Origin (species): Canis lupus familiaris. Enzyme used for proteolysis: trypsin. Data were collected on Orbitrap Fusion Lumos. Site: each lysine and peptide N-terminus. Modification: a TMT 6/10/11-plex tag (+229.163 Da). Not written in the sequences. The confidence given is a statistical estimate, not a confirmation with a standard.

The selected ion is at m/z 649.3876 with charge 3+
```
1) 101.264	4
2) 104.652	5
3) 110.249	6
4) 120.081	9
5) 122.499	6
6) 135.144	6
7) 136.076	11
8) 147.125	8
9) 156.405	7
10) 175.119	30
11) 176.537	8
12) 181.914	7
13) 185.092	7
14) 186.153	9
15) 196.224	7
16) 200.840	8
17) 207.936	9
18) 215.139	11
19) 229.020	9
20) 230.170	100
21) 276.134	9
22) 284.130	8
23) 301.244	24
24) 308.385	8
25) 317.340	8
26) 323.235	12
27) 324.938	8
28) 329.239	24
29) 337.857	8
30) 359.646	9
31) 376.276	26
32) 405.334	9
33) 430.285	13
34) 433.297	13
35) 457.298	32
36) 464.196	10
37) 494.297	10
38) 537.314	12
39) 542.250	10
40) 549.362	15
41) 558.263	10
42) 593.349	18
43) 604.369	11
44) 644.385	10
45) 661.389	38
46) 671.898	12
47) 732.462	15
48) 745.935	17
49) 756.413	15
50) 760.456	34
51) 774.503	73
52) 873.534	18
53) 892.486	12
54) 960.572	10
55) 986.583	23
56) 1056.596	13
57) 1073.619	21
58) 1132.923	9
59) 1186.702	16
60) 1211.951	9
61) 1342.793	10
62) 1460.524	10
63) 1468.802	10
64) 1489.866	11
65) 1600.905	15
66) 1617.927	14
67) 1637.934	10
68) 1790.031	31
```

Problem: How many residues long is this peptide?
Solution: Residues: 13.

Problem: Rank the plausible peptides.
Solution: VQFGVLSPDELKR (0.99)

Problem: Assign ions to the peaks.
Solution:
imm(F): 120.081
y1: 175.119
internal SP: 185.092
tag ion: 230.170
internal QF: 276.134
a1: 301.244
y3++: 323.235
b1: 329.239
b2: 457.298
y7++: 537.314
b3: 604.369
b4: 661.389
y10++: 671.898
a5: 732.462
b5: 760.456
y4: 774.503
b6: 873.534
b7: 960.572
y6: 986.583
y7-NH3: 1056.596
y7: 1073.619
y8: 1186.702
y10: 1342.793
y11: 1489.866
y12-NH3: 1600.905
y12: 1617.927

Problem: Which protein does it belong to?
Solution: DNA-directed RNA polymerase subunit (POLR2A, A0A8C0NBD0), residues 21 to 33.

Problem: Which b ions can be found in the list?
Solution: b1, b2, b3, b4, b5, b6 and b7.

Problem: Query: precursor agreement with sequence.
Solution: The deviation from the calculated m/z of 649.3874 is +0.4 ppm.